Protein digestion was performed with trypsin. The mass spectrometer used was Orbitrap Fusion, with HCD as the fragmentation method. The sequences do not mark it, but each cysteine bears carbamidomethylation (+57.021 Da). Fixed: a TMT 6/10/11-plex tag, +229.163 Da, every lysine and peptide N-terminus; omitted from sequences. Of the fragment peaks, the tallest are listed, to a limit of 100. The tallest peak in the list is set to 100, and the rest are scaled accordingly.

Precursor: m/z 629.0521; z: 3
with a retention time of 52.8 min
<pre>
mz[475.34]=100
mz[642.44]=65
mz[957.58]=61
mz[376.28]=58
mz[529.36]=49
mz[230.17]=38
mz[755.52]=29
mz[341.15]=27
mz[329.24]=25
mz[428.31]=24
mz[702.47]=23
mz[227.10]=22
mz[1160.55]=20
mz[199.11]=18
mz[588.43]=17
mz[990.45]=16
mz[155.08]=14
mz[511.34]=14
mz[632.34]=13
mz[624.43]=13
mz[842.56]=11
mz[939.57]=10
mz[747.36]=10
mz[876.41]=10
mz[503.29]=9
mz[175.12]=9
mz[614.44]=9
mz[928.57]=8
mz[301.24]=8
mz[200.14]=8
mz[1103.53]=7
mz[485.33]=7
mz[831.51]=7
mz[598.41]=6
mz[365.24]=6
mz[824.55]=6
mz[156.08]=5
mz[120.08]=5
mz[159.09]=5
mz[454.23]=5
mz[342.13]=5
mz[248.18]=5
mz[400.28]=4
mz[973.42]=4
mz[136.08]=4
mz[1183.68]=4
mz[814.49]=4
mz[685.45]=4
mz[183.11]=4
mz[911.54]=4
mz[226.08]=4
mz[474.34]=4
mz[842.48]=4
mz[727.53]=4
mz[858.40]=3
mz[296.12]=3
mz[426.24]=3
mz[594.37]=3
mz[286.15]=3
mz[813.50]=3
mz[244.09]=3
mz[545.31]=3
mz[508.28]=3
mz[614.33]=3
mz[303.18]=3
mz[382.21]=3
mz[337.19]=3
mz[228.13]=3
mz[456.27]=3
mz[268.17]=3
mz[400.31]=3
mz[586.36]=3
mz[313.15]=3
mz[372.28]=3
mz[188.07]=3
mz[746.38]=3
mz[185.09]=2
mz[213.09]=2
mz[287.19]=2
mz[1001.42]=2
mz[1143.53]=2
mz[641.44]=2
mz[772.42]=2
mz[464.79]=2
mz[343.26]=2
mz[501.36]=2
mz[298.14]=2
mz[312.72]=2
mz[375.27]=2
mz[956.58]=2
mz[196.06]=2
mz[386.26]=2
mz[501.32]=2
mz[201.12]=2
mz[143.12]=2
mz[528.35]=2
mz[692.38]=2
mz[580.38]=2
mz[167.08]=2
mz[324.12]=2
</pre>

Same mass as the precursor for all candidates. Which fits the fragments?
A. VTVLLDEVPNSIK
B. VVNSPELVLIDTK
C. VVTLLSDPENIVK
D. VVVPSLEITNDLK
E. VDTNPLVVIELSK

Chosen: C (VVTLLSDPENIVK). For the b and y ions, the match counts are 5 for A, 3 for B, 15 for C, 5 for D and 3 for E.

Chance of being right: 99%
Matched peaks:
mz,ion
376.28,y1+
475.34,y2+
588.43,y3+
702.47,y4+
831.51,y5+
928.57,y6+
464.79,y6++
329.24,b1+
428.31,b2+
529.36,b3+
642.44,b4+
755.52,b5+
842.56,b6+
957.58,b7+
1183.68,b9+
685.45,y4-NH3+
813.50,y5-H2O+
814.49,y5-NH3+
911.54,y6-NH3+
456.27,y6-NH3++
511.34,b3-H2O+
624.43,b4-H2O+
824.55,b6-H2O+
939.57,b7-H2O+
301.24,a1+
400.31,a2+
501.36,a3+
614.44,a4+
727.53,a5+
183.11,int(VT-H2O)
185.09,int(DP-CO)
199.11,int(PE-CO)
200.14,int(NI-CO)
201.12,int(VT)
213.09,int(DP)
226.08,int(EN-H2O)
227.10,int(PE)
228.13,int(NI)
244.09,int(EN)
324.12,int(DPE-H2O)
341.15,int(PEN)
342.13,int(DPE)
454.23,int(PENI)
230.17,tag ion